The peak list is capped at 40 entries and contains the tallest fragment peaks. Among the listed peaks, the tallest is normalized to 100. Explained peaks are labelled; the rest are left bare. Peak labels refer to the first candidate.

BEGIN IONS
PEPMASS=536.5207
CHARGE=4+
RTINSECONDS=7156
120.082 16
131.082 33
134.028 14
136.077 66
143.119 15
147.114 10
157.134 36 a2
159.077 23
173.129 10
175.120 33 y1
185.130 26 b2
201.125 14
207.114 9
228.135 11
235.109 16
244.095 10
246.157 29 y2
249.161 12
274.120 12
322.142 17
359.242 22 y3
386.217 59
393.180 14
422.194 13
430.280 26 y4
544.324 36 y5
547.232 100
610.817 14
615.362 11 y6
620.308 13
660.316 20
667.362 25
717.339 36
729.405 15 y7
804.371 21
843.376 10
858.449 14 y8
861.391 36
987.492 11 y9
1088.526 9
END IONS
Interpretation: IADQC(cam)PSSLAIQ(deam)ENANALAR
P(correct): 0.90
Competing matches: IADQ(deam)C(cam)PSSLAIQENANALAR 0.10
These differ only in where the modification sits.
PTMs: carbamidomethylation on C5 and deamidation on Q12 | Calculated monoisotopic mass: 2142.0375 Da | Precursor error: +7.5 ppm | Bonds covered: 10 of 19 | Protein match: Fructose-bisphosphate aldolase B (ALDOB, P05062) | Residues: 154-173 | Order not shown by the fragments: I1-A2, D3-I11

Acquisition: The biological source of the sample is Homo sapiens. Experimental condition: method: Q Exactive, LC-MS/MS. The peptides result from digestion with trypsin. The method of fragmentation was HCD.